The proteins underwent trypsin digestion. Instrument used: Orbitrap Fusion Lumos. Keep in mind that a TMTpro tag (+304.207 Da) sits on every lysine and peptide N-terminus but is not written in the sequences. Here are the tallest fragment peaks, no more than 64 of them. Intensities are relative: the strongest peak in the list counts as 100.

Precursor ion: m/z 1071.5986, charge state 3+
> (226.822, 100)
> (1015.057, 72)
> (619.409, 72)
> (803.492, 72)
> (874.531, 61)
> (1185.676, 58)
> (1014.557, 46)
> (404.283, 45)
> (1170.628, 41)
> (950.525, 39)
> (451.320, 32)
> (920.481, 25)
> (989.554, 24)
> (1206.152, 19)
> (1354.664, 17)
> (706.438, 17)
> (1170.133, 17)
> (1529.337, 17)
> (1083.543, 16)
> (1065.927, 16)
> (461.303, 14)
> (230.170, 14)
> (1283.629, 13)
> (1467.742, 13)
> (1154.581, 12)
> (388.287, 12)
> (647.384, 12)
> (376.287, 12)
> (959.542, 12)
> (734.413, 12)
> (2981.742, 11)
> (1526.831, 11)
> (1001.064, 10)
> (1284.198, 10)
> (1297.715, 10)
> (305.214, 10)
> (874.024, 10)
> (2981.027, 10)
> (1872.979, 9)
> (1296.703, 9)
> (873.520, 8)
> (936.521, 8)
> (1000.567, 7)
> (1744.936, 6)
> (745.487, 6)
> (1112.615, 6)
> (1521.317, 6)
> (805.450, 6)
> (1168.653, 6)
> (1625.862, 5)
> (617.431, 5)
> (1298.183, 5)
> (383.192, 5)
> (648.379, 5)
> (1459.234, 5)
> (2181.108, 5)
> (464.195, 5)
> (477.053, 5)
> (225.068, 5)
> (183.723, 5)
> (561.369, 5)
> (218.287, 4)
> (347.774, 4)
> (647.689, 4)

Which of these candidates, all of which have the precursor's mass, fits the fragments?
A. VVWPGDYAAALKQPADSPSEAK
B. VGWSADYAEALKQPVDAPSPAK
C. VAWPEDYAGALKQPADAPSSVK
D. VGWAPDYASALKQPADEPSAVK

B.

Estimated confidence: firm
Fragment assignments: [(451.32, "y1"), (619.41, "y3"), (706.44, "y4"), (803.49, "y5"), (874.53, "y6"), (989.55, "y7"), (1185.68, "y9"), (873.52, "y11 2+"), (404.28, "b1"), (461.30, "b2"), (647.38, "b3"), (734.41, "b4"), (805.45, "b5"), (920.48, "b6"), (1083.54, "b7"), (1154.58, "b8"), (1283.63, "b9"), (1354.66, "b10"), (1467.74, "b11"), (950.53, "b12 2+"), (1014.56, "b13 2+"), (1112.62, "b15 2+"), (1170.13, "b16 2+"), (1168.65, "y9-NH3"), (1296.70, "y10-NH3"), (376.29, "a1"), (1065.93, "precursor-NH3 3+"), (383.19, "internal PVDA"), (561.37, "internal KQ"), (617.43, "internal ALK"), (745.49, "internal ALKQ"), (305.21, "cleaved tag"), (874.02, "y11 2+ isotope"), (1015.06, "b13 2+ isotope"), (1170.63, "b16 2+ isotope"), (1297.72, "y10-NH3 isotope")]